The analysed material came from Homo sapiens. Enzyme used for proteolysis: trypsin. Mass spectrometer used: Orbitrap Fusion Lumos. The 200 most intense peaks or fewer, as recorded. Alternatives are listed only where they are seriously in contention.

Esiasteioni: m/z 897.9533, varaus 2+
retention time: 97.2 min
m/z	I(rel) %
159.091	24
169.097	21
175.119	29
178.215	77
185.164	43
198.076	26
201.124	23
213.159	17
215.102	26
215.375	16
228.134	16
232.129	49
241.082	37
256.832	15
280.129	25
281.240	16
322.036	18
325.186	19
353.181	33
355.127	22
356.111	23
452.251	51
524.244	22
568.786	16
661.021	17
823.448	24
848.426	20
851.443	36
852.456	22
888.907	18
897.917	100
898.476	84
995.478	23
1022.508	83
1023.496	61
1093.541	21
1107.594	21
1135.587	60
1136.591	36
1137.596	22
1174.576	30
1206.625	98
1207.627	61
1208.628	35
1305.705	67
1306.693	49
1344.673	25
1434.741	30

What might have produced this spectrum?
VIEVSHWGNIAVEENV (confidence 99%)

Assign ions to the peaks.
159.09 is W immonium, 185.16 is a2, 213.16 is b2, 215.10 is y2-NH3, 228.13 is int(NI), 232.13 is y2, 823.45 is a7, 848.43 is y15++, 851.44 is b7, 1022.51 is b9, 1107.59 is a10, 1135.59 is b10, 1136.59 is b10 isotope, 1137.60 is b10 2nd isotope, 1206.63 is b11, 1207.63 is b11 isotope, 1208.63 is b11 2nd isotope, 1305.71 is b12, 1434.74 is b13

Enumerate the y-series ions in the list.
y2 and y15.

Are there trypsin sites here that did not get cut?
The peptide contains none.

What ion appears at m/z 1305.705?
m/z 1305.705: b12, the first 12 residues (VIEVSHWGNIAV), charge 1+.

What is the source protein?
Dolichyl-diphosphooligosaccharide--protein glycosyltransferase subunit 1 (RPN1, P04843), residues 233 to 248.